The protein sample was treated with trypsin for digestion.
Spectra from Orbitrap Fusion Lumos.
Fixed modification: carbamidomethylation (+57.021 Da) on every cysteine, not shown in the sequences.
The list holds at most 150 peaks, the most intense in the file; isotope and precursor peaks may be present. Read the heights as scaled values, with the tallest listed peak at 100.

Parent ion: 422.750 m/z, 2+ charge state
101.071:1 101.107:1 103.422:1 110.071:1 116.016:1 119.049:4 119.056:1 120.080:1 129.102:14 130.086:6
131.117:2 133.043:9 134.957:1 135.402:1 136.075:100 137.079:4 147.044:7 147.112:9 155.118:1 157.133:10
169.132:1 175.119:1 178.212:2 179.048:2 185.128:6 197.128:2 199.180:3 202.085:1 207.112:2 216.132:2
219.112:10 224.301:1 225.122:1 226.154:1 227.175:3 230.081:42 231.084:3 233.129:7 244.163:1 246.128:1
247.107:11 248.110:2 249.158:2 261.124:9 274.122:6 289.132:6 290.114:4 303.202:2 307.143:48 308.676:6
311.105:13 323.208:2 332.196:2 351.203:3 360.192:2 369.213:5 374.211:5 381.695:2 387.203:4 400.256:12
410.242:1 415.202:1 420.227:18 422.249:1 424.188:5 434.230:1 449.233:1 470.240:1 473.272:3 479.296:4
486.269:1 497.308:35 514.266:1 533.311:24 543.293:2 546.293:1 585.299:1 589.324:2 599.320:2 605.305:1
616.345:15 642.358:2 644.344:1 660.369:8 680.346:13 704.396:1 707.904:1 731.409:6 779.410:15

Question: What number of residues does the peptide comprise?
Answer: 8 amino acid residues.

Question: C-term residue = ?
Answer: That is lysine (K).

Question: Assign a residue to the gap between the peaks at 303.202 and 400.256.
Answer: gap=97.054; residue=proline (P); residue mass=97.053

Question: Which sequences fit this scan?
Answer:
#1 IAYPPGVK - confident

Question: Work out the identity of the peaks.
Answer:
  147.112 y(1) +K
  303.202 y(3) +GV
  400.256 y(4) +P
  497.308 y(5) +P
  249.158 y(5)^2
  660.369 y(6) +Y
  731.409 y(7) +A
  185.128 b(2) +IA
  599.320 b(6)
  129.102 y(1)-H2O
  130.086 y(1)-NH3
  157.133 a(2)
  351.203 int PPGV
  101.107 Imm-K
  136.075 Imm-Y
  137.079 Imm-Y+i

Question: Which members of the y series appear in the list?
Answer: y1, y3, y4, y5, y6 and y7.

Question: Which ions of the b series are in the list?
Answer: b2 and b6.

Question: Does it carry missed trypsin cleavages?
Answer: No missed sites.